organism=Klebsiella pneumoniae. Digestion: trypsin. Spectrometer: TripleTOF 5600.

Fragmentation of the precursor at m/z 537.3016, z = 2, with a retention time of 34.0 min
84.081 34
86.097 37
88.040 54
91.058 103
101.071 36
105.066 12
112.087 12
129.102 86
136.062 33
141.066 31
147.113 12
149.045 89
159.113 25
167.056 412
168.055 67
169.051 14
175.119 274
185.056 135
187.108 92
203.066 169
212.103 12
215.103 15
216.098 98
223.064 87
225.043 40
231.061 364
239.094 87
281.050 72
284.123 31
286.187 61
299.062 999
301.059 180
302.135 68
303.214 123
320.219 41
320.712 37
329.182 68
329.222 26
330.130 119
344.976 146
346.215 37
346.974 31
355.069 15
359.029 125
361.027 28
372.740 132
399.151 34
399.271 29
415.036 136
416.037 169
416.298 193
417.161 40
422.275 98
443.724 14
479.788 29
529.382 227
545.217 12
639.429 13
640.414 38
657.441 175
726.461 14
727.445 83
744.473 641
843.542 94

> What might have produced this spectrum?
1. DDVSQIIKR (very high)

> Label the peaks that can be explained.
175.119 -> y(1), 303.214 -> y(2), 416.298 -> y(3), 529.382 -> y(4), 657.441 -> y(5), 329.222 -> y(5)++, 744.473 -> y(6), 372.740 -> y(6)++, 843.542 -> y(7), 422.275 -> y(7)++, 479.788 -> y(8)++, 231.061 -> b(2), 330.130 -> b(3), 417.161 -> b(4), 545.217 -> b(5), 286.187 -> y(2)-NH3, 399.271 -> y(3)-NH3, 640.414 -> y(5)-NH3, 320.712 -> y(5)-NH3++, 726.461 -> y(6)-H2O, 727.445 -> y(6)-NH3, 399.151 -> b(4)-H2O, 88.040 -> a(1), 203.066 -> a(2), 302.135 -> a(3), 159.113 -> int(VS-CO), 187.108 -> int(VS), 215.103 -> int(DV), 216.098 -> int(SQ), 329.182 -> int(SQI), 84.081 -> immonium K-NH3, 86.097 -> immonium L/I, 101.071 -> immonium Q, 112.087 -> immonium R-NH3

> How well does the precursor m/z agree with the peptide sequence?
From the calculated m/z, 537.3011, an error of +0.9 ppm follows.

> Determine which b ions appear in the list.
b2, b3, b4 and b5.

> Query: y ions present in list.
y1, y2, y3, y4, y5, y6, y7 and y8.